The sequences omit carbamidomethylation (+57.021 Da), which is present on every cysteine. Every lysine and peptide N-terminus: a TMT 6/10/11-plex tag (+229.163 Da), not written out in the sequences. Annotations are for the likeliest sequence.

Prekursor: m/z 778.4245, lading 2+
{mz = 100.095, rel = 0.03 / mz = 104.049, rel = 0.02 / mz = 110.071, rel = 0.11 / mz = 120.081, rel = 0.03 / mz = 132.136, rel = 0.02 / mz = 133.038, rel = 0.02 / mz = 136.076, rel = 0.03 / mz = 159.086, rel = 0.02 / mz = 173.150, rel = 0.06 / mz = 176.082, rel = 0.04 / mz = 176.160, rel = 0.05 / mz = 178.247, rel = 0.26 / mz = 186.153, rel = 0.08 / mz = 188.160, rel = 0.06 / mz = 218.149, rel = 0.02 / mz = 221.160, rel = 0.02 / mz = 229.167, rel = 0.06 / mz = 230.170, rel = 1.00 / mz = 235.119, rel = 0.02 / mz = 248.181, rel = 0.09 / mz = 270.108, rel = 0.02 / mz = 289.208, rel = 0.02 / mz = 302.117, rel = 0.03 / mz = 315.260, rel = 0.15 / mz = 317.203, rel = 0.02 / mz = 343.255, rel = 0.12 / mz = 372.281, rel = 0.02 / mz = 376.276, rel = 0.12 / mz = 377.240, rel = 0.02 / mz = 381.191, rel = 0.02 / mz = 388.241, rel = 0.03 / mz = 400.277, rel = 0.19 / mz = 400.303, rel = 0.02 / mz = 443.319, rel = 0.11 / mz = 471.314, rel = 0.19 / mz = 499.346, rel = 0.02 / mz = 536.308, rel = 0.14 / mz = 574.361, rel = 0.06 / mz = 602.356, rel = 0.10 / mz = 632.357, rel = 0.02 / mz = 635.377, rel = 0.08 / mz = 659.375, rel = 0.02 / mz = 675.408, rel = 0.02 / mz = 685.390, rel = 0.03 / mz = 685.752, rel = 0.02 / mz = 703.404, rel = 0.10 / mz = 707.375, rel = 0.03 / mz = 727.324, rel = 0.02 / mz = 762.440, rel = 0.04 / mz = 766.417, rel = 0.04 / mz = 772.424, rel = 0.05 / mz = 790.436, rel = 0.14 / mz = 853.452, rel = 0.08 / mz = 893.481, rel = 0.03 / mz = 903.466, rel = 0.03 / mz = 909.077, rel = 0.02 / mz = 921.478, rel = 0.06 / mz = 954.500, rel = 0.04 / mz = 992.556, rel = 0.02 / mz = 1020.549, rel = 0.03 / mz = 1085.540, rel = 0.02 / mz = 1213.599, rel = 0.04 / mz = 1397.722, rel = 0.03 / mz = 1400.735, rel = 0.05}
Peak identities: 376.28 -> y1, 536.31 -> y2, 635.38 -> y3, 766.42 -> y4, 853.45 -> y5, 954.50 -> y6, 1085.54 -> y7, 1213.60 -> y9, 343.26 -> b1, 400.28 -> b2, 471.31 -> b3, 602.36 -> b4, 703.40 -> b5, 790.44 -> b6, 921.48 -> b7, 1020.55 -> b8, 685.39 -> b5-H2O, 772.42 -> b6-H2O, 903.47 -> b7-H2O, 315.26 -> a1, 372.28 -> a2, 443.32 -> a3, 574.36 -> a4, 675.41 -> a5, 762.44 -> a6, 893.48 -> a7, 992.56 -> a8, 230.17 -> whole tag
Call: LGAMTSMVCK
Match confidence: 99%
Modified residues: only the fixed ones
Formula: C60[13C]8H120N14[15N]2O18S3
Monoisotopic mass: 1554.8338 Da
Matched intensity: 68%
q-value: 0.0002
Protein: Ribokinase (RBKS, Q9H477)
Position in protein: 65-74
Taxon: Homo sapiens
Precursor neutral mass: 1554.834 Da

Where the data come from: The sample is from Homo sapiens. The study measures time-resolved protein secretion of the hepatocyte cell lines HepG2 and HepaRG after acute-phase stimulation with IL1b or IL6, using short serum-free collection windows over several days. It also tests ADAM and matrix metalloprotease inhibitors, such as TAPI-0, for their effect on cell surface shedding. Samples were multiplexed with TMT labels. Sample details: material: secretome (cell culture supernatant). The proteins were cleaved with trypsin. Data acquired on Q Exactive.